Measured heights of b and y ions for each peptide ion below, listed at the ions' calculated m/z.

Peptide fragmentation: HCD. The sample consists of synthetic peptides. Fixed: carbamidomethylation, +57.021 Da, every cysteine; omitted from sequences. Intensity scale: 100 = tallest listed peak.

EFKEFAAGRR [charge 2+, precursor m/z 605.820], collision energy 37
[175.119, 100] y1;
[277.118, 6] b2;
[339.196, 10] y6²⁺;
[405.213, 8] b3;
[459.279, 9] y4;
[467.764, 24] y8²⁺;
[530.316, 11] y5;
[534.256, 14] b4;
[541.299, 26] y9²⁺;
[677.384, 18] y6;
[806.427, 15] y7;
[934.522, 9] y8;
[1036.521, 12] b9

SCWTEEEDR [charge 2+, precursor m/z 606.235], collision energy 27
[175.119, 6] y1;
[248.070, 65] b2;
[290.146, 5] y2;
[419.188, 6] y3;
[434.149, 7] b3;
[482.704, 6] y7²⁺;
[535.197, 3] b4;
[548.231, 14] y4;
[562.719, 9] y8²⁺;
[664.240, 1] b5;
[677.274, 24] y5;
[778.321, 64] y6;
[793.282, 1] b6;
[964.401, 100] y7

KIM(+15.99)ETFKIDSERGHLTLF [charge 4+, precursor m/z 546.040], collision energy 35
[166.086, 100] y1;
[195.114, 2] b3²⁺;
[242.186, 5] b2;
[279.170, 15] y2;
[447.741, 1] b7²⁺;
[504.283, 3] b8²⁺;
[517.933, 1] b13³⁺;
[518.264, 4] b4;
[530.283, 1] y9²⁺;
[555.298, 3] y14³⁺;
[561.797, 3] b9²⁺;
[563.619, 32] b14³⁺;
[601.314, 13] b15³⁺;
[605.313, 1] b10²⁺;
[619.312, 3] b5;
[634.996, 12] b16³⁺;
[647.324, 6] y16³⁺;
[672.691, 2] b17³⁺;
[766.380, 3] b6;
[776.395, 2] b13²⁺;
[844.925, 14] b14²⁺;
[894.475, 2] b7;
[951.991, 1] b16²⁺

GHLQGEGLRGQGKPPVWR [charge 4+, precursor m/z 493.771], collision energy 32
[175.119, 11] y1;
[195.088, 86] b2;
[279.163, 11] y4²⁺;
[308.172, 26] b3;
[327.690, 100] y5²⁺;
[361.198, 6] y2;
[436.230, 8] b4;
[440.237, 2] b13³⁺;
[450.930, 2] y12³⁺;
[460.267, 8] y3;
[472.588, 17] b14³⁺;
[474.754, 2] b9²⁺;
[504.939, 1] b15³⁺;
[512.951, 5] y14³⁺;
[537.962, 1] b16³⁺;
[555.638, 10] y15³⁺;
[557.319, 81] y4;
[567.294, 9] b11²⁺;
[590.839, 1] y10²⁺;
[593.332, 14] y16³⁺;
[595.805, 20] b12²⁺;
[622.294, 4] b6;
[654.372, 72] y5;
[659.852, 19] b13²⁺;
[675.891, 6] y12²⁺;
[679.316, 2] b7;
[740.413, 3] y13²⁺;
[768.923, 42] y14²⁺;
[792.400, 1] b8;
[832.953, 8] y15²⁺

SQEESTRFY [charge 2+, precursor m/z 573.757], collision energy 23
[182.081, 9] y1;
[216.098, 66] b2;
[329.150, 14] y2;
[345.140, 18] b3;
[401.690, 1] y6²⁺;
[409.686, 4] b7²⁺;
[466.211, 2] y7²⁺;
[474.183, 7] b4;
[483.220, 6] b8²⁺;
[485.251, 7] y3;
[530.241, 4] y8²⁺;
[561.215, 2] b5;
[586.298, 10] y4;
[662.263, 1] b6;
[673.330, 27] y5;
[802.373, 33] y6;
[818.364, 18] b7;
[931.416, 100] y7;
[965.432, 6] b8

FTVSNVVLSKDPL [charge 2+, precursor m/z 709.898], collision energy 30
[132.102, 1] y1;
[229.155, 100] y2;
[249.123, 28] b2;
[344.182, 19] y3;
[348.192, 3] b3;
[435.224, 5] b4;
[472.277, 16] y4;
[549.267, 5] b5;
[559.309, 28] y5;
[585.840, 1] y11²⁺;
[595.824, 3] b11²⁺;
[636.364, 1] y12²⁺;
[644.351, 1] b12²⁺;
[648.335, 12] b6;
[672.393, 22] y6;
[747.404, 3] b7;
[771.461, 27] y7;
[860.488, 2] b8;
[870.529, 6] y8;
[947.520, 1] b9;
[984.572, 5] y9;
[1071.604, 12] y10;
[1075.615, 1] b10;
[1170.673, 6] y11;
[1190.642, 23] b11;
[1271.721, 1] y12

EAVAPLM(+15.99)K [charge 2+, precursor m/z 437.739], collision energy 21
[147.113, 6] y1;
[201.087, 16] b2;
[252.646, 6] y4²⁺;
[288.165, 7] y5²⁺;
[294.148, 2] y2;
[300.155, 4] b3;
[337.699, 11] y6²⁺;
[373.217, 2] y7²⁺;
[504.285, 100] y4;
[575.322, 41] y5;
[674.391, 16] y6;
[728.365, 2] b7;
[745.428, 2] y7

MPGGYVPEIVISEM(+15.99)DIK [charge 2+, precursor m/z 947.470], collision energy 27
[147.113, 3] y1;
[260.197, 5] y2;
[343.143, 3] b4;
[375.224, 4] y3;
[506.207, 22] b5;
[522.259, 3] y4;
[605.275, 58] b6;
[645.336, 4] y11²⁺;
[651.302, 3] y5;
[738.334, 10] y6;
[851.418, 7] y7;
[881.950, 18] y16²⁺;
[944.455, 5] b9;
[950.486, 8] y8;
[1043.523, 4] b10;
[1063.570, 4] y9;
[1156.607, 4] b11;
[1192.613, 3] y10;
[1289.666, 100] y11;
[1388.734, 15] y12;
[1665.840, 5] y15